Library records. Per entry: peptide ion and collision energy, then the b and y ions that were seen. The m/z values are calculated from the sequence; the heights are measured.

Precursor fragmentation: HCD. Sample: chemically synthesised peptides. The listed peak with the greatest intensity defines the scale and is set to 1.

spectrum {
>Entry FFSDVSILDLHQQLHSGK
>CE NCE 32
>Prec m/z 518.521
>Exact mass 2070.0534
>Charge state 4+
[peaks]
147.113 / 0.066 y1
204.134 / 0.076 y2
291.166 / 0.253 y3
295.144 / 0.182 b2
312.167 / 0.016 y8^3
349.861 / 0.031 y9^3
382.176 / 0.033 b3
388.204 / 0.013 y10^3
399.217 / 0.007 y7^2
425.898 / 0.077 y11^3
428.225 / 0.129 y4
467.746 / 0.258 y8^2
492.604 / 0.008 y13^3
497.203 / 0.115 b4
524.288 / 0.340 y9^2
541.309 / 0.075 y5
581.802 / 0.357 y10^2
594.305 / 0.010 b15^3
596.271 / 0.059 b5
638.344 / 1.000 y11^2
669.368 / 0.084 y6
683.304 / 0.065 b6
694.886 / 0.289 y12^2
738.402 / 0.497 y13^2
787.936 / 0.140 y14^2
796.388 / 0.017 b7
797.426 / 0.156 y7
845.450 / 0.064 y15^2
888.966 / 0.037 y16^2
934.471 / 0.123 b16^2
934.485 / 0.123 y8
1047.569 / 0.026 y9
1162.596 / 0.051 y10
1275.680 / 0.030 y11
}

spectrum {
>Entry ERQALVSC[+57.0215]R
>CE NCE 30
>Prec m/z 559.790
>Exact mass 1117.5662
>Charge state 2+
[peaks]
175.119 / 0.178 y1
286.151 / 0.127 b2
414.210 / 0.025 b3
422.182 / 0.190 y3
495.269 / 1.000 y8^2
521.250 / 0.182 y4
598.331 / 0.093 b5
634.334 / 0.112 y5
697.399 / 0.130 b6
705.371 / 0.158 y6
784.431 / 0.083 b7
833.430 / 0.226 y7
944.462 / 0.111 b8
}

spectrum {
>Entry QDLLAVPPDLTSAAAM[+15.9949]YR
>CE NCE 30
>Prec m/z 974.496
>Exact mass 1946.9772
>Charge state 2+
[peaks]
175.119 / 0.004 y1
244.093 / 0.103 b2
338.182 / 0.005 y2
357.177 / 0.177 b3
470.261 / 0.083 b4
541.298 / 0.200 b5
556.255 / 0.004 y4
606.290 / 0.013 y11^2
640.366 / 0.118 b6
654.816 / 0.352 y12^2
704.350 / 0.004 y13^2
737.419 / 0.003 b7
785.361 / 0.011 y7
886.409 / 0.013 y8
999.493 / 0.044 y9
1114.520 / 0.025 y10
1211.573 / 0.046 y11
1308.625 / 1.000 y12
1407.694 / 0.072 y13
1478.731 / 0.042 y14
1591.815 / 0.010 y15
}

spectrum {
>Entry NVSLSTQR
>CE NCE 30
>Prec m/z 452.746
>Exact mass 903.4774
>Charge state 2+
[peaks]
175.119 / 0.046 y1
214.119 / 0.158 b2
301.151 / 0.024 b3
303.178 / 0.013 y2
404.225 / 0.035 y3
491.257 / 0.170 y4
604.341 / 0.146 y5
691.373 / 1.000 y6
790.442 / 0.015 y7
}

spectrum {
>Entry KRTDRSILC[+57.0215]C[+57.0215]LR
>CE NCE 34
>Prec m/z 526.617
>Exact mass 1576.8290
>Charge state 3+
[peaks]
175.119 / 1.000 y1
285.203 / 0.062 b2
288.203 / 0.148 y2
304.636 / 0.036 y4^2
329.193 / 0.275 b5^2
361.178 / 0.064 y5^2
372.709 / 0.083 b6^2
429.251 / 0.057 b7^2
448.234 / 0.146 y3
485.793 / 0.149 b8^2
501.278 / 0.287 b4
539.286 / 0.616 y8^2
565.809 / 0.168 b9^2
596.800 / 0.079 y9^2
608.264 / 0.624 y4
645.824 / 0.169 b10^2
647.324 / 0.513 y10^2
702.366 / 0.146 b11^2
721.348 / 0.461 y5
725.374 / 0.034 y11^2
834.432 / 0.107 y6
921.464 / 0.164 y7
}

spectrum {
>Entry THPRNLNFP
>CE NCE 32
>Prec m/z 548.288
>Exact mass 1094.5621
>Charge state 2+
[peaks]
116.071 / 0.229 y1
239.114 / 0.656 b2
263.139 / 0.084 y2
360.201 / 0.053 b6^2
417.222 / 0.300 b7^2
490.757 / 0.055 b8^2
760.410 / 0.047 y6
833.438 / 0.302 b7
857.463 / 1.000 y7
980.506 / 0.098 b8
}

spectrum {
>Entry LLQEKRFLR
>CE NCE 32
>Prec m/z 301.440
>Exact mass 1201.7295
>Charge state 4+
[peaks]
175.119 / 0.688 y1
288.203 / 0.179 y2
296.190 / 0.133 y4^2
343.547 / 0.016 b8^3
360.237 / 0.572 y5^2
424.759 / 0.447 y6^2
435.271 / 0.307 y3
458.274 / 0.015 b7^2
488.788 / 1.000 y7^2
}

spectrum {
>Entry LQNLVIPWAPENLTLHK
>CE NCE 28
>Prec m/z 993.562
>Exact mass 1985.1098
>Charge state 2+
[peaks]
147.113 / 0.005 y1
242.150 / 0.073 b2
284.172 / 0.020 y2
356.193 / 0.156 b3
469.277 / 0.184 b4
498.303 / 0.007 y4
568.345 / 0.270 b5
653.351 / 0.030 y11^2
681.429 / 0.147 b6
709.893 / 0.024 y12^2
725.430 / 0.020 y6
951.526 / 0.174 y8
1022.563 / 0.090 y9
1035.599 / 0.024 b9
1208.642 / 0.031 y10
1305.695 / 1.000 y11
1418.779 / 0.193 y12
1517.848 / 0.059 y13
}

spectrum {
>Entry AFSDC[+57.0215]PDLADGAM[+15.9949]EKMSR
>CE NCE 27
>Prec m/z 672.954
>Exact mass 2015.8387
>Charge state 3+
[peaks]
175.119 / 0.021 y1
219.113 / 0.285 b2
262.151 / 0.011 y2
306.145 / 0.073 b3
421.172 / 0.039 b4
463.215 / 0.044 y8^2
520.729 / 0.042 y9^2
556.247 / 0.053 y10^2
581.202 / 0.039 b5
612.789 / 0.064 y11^2
670.303 / 0.063 y12^2
718.829 / 0.973 y13^2
797.364 / 0.037 y6
798.844 / 0.364 y14^2
856.358 / 0.279 y15^2
899.874 / 1.000 y16^2
906.366 / 0.013 b8
925.423 / 0.105 y8
1040.450 / 0.070 y9
1111.487 / 0.054 y10
1224.571 / 0.012 y11
1436.651 / 0.015 y13
}

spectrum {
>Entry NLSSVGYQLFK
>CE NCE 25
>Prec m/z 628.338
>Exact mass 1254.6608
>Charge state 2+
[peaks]
147.113 / 0.036 y1
228.134 / 0.415 b2
294.181 / 0.045 y2
315.166 / 0.065 b3
402.198 / 0.012 b4
407.265 / 0.032 y3
427.742 / 0.008 y7^2
471.258 / 0.004 y8^2
501.267 / 0.013 b5
514.774 / 0.007 y9^2
535.324 / 0.028 y4
558.288 / 0.007 b6
571.316 / 0.016 y10^2
698.387 / 0.048 y5
755.409 / 0.333 y6
849.410 / 0.007 b8
854.477 / 0.127 y7
941.509 / 0.292 y8
962.494 / 0.009 b9
1028.541 / 1.000 y9
1109.563 / 0.007 b10
1141.625 / 0.007 y10
}

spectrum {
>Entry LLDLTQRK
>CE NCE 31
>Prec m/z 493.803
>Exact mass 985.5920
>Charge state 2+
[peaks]
147.113 / 0.021 y1
227.175 / 0.152 b2
303.214 / 0.021 y2
323.206 / 0.063 y5^2
342.202 / 0.186 b3
380.719 / 0.183 y6^2
431.272 / 0.065 y3
437.261 / 0.246 y7^2
532.320 / 0.263 y4
645.404 / 0.267 y5
760.431 / 1.000 y6
840.494 / 0.007 b7
873.515 / 0.168 y7
}

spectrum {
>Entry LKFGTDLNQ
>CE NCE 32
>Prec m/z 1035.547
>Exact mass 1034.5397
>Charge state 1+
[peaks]
147.076 / 0.126 y1
242.186 / 0.277 b2
261.119 / 0.477 y2
374.203 / 0.100 y3
389.255 / 0.279 b3
489.230 / 0.085 y4
547.324 / 0.187 b5
662.351 / 1.000 b6
775.435 / 0.450 b7
794.368 / 0.543 y7
889.478 / 0.631 b8
922.463 / 0.298 y8
}